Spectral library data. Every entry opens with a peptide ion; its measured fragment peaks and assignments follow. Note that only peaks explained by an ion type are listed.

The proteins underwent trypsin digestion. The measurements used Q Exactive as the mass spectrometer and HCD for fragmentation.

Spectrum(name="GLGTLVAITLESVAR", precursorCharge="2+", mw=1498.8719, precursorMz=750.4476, ions=[(1171.7018,203,"y11"),(1058.6182,552,"y10"),(959.5488,1000,"y9"),(888.5137,432,"y8"),(775.4296,382,"y7"),(674.3801,142,"y6"),(561.2950,84,"y5"),(523.3203,71,"b6-H2O"),(432.2542,144,"y4"),(424.2520,214,"b5-H2O"),(329.1816,120,"b4"),(311.1713,189,"b4-H2O"),(272.1605,81,"internal LGT"),(254.1490,151,"internal LGT-H2O"),(243.1337,76,"internal LE"),(228.1345,75,"b3"),(215.1380,106,"internal TL"),(187.1438,151,"internal TL-CO"),(175.1185,167,"y1"),(171.1122,168,"b2"),(143.1175,139,"a2")])
Match probability: 99%

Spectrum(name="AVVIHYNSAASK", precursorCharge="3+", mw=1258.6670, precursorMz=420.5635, ions=[(877.4174,94,"y8"),(740.3567,209,"y7"),(577.2946,76,"y6"),(463.2497,32,"y5"),(439.2110,334,"y8²⁺"),(350.2180,98,"internal VIH"),(305.1815,66,"y3"),(301.1284,65,"internal HY"),(273.1325,42,"internal HY-CO"),(251.1497,77,"internal IH"),(234.1443,123,"y2"),(216.1347,54,"y2-H2O"),(199.1438,36,"internal VV"),(171.1484,52,"internal VV-CO"),(171.1126,227,"b2"),(147.1126,142,"y1"),(143.1177,1000,"a2"),(136.0754,188,"Y immonium"),(130.0864,110,"y1-NH3"),(129.1022,243,"y1-H2O"),(110.0714,370,"H immonium")])
Match probability: 99%

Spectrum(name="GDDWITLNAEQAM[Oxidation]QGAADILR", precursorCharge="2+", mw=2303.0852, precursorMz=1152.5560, ions=[(1717.8409,314,"y16"),(1653.8542,364,"y16-CH4SO"),(1616.8064,134,"y15"),(1503.7234,485,"y14"),(1439.7288,528,"y14-CH4SO"),(1389.6727,326,"y13"),(1325.6741,376,"y13-CH4SO"),(1318.6395,372,"y12"),(1254.6367,251,"y12-CH4SO"),(1189.5925,303,"y11"),(1125.6034,260,"y11-CH4SO"),(1061.5389,372,"y10"),(997.5371,325,"y10-CH4SO"),(990.5051,296,"y9"),(926.5043,201,"y9-CH4SO"),(843.4737,276,"y8"),(783.3642,171,"b7-H2O"),(715.4085,496,"y7"),(688.2917,228,"b6"),(670.2828,323,"b6-H2O"),(658.3914,157,"y6"),(587.3505,355,"y5"),(587.2449,283,"b5"),(559.2504,271,"a5"),(516.3136,237,"y4"),(474.1609,544,"b4"),(446.1664,722,"a4"),(401.2857,647,"y3"),(302.1130,333,"internal DW"),(288.2016,303,"y2"),(288.0819,245,"b3"),(274.1188,152,"internal DW-CO"),(215.1387,173,"internal IT"),(175.1187,462,"y1"),(159.0914,1000,"W immonium")])
Match probability: 99%